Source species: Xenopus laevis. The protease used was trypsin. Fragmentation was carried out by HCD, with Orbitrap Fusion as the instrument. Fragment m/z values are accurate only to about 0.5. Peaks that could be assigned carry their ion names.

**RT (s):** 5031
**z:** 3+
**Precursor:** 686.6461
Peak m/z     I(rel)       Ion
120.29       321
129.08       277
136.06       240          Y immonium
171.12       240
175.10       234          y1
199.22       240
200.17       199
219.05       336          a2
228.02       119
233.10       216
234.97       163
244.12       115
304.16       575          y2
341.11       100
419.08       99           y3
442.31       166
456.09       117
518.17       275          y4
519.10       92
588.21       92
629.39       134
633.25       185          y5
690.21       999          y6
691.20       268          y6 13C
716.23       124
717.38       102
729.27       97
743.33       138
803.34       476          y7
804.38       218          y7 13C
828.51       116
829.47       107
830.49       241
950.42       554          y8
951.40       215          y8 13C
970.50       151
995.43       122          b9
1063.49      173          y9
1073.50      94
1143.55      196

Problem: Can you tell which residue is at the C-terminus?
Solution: It is arginine (R).

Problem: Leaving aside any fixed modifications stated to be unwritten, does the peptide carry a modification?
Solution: No.

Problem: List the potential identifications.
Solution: DMSGQYQNALFLGDVDER (prob. 0.99)